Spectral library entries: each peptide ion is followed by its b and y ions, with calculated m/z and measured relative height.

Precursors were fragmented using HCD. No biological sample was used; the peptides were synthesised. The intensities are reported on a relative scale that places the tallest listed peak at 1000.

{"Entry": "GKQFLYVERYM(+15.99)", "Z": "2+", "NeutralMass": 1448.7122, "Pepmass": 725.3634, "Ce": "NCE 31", "MZ": [166.053, 186.124, 314.182, 329.117, 461.251, 485.218, 574.335, 614.260, 713.329, 836.466, 876.392, 989.476, 1136.544, 1264.603], "ab": [40, 590, 400, 50, 210, 140, 250, 320, 530, 80, 1000, 640, 730, 280], "ann": ["y1", "b2", "b3", "y2", "b4", "y3", "b5", "y4", "y5", "b7", "y6", "y7", "y8", "y9"]}

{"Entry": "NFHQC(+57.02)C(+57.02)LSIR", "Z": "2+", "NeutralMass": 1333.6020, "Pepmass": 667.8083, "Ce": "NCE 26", "MZ": [175.119, 262.119, 288.203, 375.235, 399.178, 468.723, 488.319, 527.236, 537.253, 610.787, 648.350, 687.267, 808.380, 936.439, 960.381, 1073.498], "ab": [50, 30, 10, 50, 140, 20, 20, 60, 1000, 140, 50, 20, 200, 350, 20, 150], "ann": ["y1", "b2", "y2", "y3", "b3", "y7²⁺", "y4", "b4", "y8²⁺", "y9²⁺", "y5", "b5", "y6", "y7", "b7", "y8"]}

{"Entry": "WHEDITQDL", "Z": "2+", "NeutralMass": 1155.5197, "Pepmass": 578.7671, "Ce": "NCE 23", "MZ": [132.102, 247.129, 324.146, 375.187, 391.677, 453.188, 455.706, 476.235, 513.220, 568.215, 681.299, 782.347, 910.405, 1025.432], "ab": [410, 1000, 130, 170, 140, 40, 90, 220, 580, 120, 990, 580, 970, 850], "ann": ["y1", "y2", "b2", "y3", "b6²⁺", "b3", "b7²⁺", "y4", "b8²⁺", "b4", "b5", "b6", "b7", "b8"]}

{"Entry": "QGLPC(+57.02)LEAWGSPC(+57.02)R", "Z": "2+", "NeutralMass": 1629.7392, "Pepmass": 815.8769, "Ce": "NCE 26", "MZ": [175.119, 186.087, 299.171, 396.224, 432.202, 519.234, 576.256, 666.795, 669.339, 723.337, 762.335, 798.381, 833.372, 869.419, 962.415, 1055.498, 1075.499, 1199.551, 1235.530, 1332.582], "ab": [20, 150, 510, 40, 150, 80, 300, 1000, 20, 100, 210, 50, 230, 20, 190, 20, 110, 30, 60, 690], "ann": ["y1", "b2", "b3", "b4", "y3", "y4", "y5", "y11²⁺", "b6", "y12²⁺", "y6", "b7", "y7", "b8", "y8", "b9", "y9", "b11", "y10", "y11"]}

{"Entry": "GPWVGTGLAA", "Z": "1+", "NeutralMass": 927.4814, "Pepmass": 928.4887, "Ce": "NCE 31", "MZ": [155.081, 341.161, 440.229, 497.251, 588.335, 598.298, 655.320, 768.404], "ab": [330, 1000, 230, 90, 70, 100, 60, 80], "ann": ["b2", "b3", "b4", "b5", "y7", "b6", "b7", "b8"]}

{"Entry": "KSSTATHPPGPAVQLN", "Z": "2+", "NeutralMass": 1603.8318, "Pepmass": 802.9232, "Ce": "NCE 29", "MZ": [133.061, 216.134, 246.145, 374.203, 473.272, 475.251, 482.746, 531.272, 566.791, 576.299, 616.325, 641.362, 680.354, 695.360, 698.383, 713.358, 736.896, 795.436, 810.410, 892.489, 907.463, 964.485, 1029.548, 1130.595, 1132.575, 1201.632, 1231.643, 1302.680, 1359.702, 1389.712, 1476.744], "ab": [120, 30, 130, 110, 20, 30, 20, 20, 170, 50, 290, 40, 1000, 150, 50, 710, 590, 90, 60, 640, 10, 50, 40, 50, 80, 20, 200, 20, 60, 20, 30], "ann": ["y1", "b2", "y2", "y3", "y4", "b5", "b10²⁺", "b11²⁺", "b12²⁺", "b6", "b13²⁺", "y6", "b14²⁺", "y14²⁺", "y7", "b7", "b15²⁺", "y8", "b8", "y9", "b9", "b10", "y10", "y11", "b12", "y12", "b13", "y13", "b14", "y14", "y15"]}

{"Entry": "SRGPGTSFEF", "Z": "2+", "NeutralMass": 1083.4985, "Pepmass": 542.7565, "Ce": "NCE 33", "MZ": [166.086, 244.140, 295.129, 301.162, 322.162, 395.696, 442.197, 455.236, 460.217, 556.284, 643.316, 790.384, 919.427], "ab": [1000, 74, 64, 53, 21, 32, 53, 74, 32, 202, 702, 925, 787], "ann": ["y1", "b2", "y2", "b3", "b7²⁺", "b8²⁺", "y3", "b5", "b9²⁺", "b6", "b7", "b8", "b9"]}

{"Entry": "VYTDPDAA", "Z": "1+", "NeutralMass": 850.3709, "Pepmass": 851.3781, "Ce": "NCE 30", "MZ": [263.139, 276.119, 373.172, 479.214, 488.199, 589.246, 762.330], "ab": [220, 50, 1000, 90, 110, 60, 90], "ann": ["b2", "y3", "y4", "b4", "y5", "y6", "b7"]}

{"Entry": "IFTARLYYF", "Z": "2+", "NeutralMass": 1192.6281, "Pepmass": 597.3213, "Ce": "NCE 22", "MZ": [166.086, 261.160, 329.150, 362.207, 433.245, 467.245, 492.213, 514.782, 540.779, 589.346, 605.297, 702.430, 761.398, 832.435, 865.493, 933.483, 1028.556, 1080.551], "ab": [320, 410, 440, 50, 60, 20, 30, 150, 50, 50, 10, 80, 40, 110, 550, 1000, 370, 180], "ann": ["y1", "b2", "y2", "b3", "b4", "y7²⁺", "y3", "b8²⁺", "y8²⁺", "b5", "y4", "b6", "y5", "y6", "b7", "y7", "b8", "y8"]}

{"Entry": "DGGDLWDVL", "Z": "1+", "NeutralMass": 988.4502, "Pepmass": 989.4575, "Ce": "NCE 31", "MZ": [173.056, 230.077, 231.170, 345.104, 458.188, 644.267, 759.294, 858.363], "ab": [40, 110, 110, 1000, 690, 360, 320, 160], "ann": ["b2", "b3", "y2", "b4", "b5", "b6", "b7", "b8"]}

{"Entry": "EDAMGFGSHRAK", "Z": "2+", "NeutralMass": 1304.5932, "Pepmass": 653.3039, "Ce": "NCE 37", "MZ": [147.113, 218.150, 245.077, 316.114, 328.185, 374.251, 401.720, 430.230, 495.751, 504.176, 511.310, 531.269, 588.783, 598.342, 655.363, 802.432, 859.453, 990.494, 1061.531, 1176.558], "ab": [60, 50, 560, 390, 60, 110, 80, 170, 100, 20, 150, 80, 20, 130, 630, 270, 1000, 260, 100, 20], "ann": ["y1", "y2", "b2", "b3", "y6²⁺", "y3", "y7²⁺", "y8²⁺", "y9²⁺", "b5", "y4", "y10²⁺", "y11²⁺", "y5", "y6", "y7", "y8", "y9", "y10", "y11"]}

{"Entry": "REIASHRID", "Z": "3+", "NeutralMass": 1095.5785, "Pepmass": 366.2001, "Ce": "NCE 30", "MZ": [134.045, 235.640, 247.129, 270.648, 286.151, 314.164, 347.685, 349.683, 399.235, 403.230, 406.225, 425.736, 470.272, 540.289, 557.304, 627.321, 694.363, 698.358, 811.442], "ab": [40, 10, 40, 450, 670, 230, 30, 50, 1000, 400, 10, 200, 470, 600, 180, 600, 20, 190, 20], "ann": ["y1", "b4²⁺", "y2", "y4²⁺", "b2", "y5²⁺", "b6²⁺", "y6²⁺", "b3", "y3", "y7²⁺", "b7²⁺", "b4", "y4", "b5", "y5", "b6", "y6", "y7"]}